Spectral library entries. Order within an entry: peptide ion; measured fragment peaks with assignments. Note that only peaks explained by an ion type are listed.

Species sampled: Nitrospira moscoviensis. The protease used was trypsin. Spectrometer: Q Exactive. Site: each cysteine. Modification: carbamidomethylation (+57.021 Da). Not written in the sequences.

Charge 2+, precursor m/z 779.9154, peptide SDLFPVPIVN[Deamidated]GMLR
120.08 -> I=63 [Imm-F] / 169.13 -> I=32 [int(PV-CO)] / 175.12 -> I=31 [y1] / 183.15 -> I=28 [int(PI-CO)] /
197.13 -> I=20 [int(PV)] / 201.12 -> I=14 [int(DL-CO)] / 203.07 -> I=30 [b2] / 211.14 -> I=25 [int(PI)] /
217.13 -> I=6 [int(FP-CO)] / 229.12 -> I=9 [int(DL)] / 245.13 -> I=8 [int(FP)] / 288.15 -> I=10 [a3] /
298.14 -> I=6 [b3-H2O] / 310.21 -> I=9 [int(VPI)] / 316.15 -> I=67 [b3] / 450.75 -> I=15 [y8 2+] /
476.26 -> I=92 [y4] / 591.29 -> I=31 [y5] / 690.36 -> I=24 [y6] / 883.47 -> I=6 [y8-NH3] /
900.49 -> I=82 [y8] / 999.55 -> I=7 [y9] / 1096.61 -> I=100 [y10]
Confidence in the match: near certain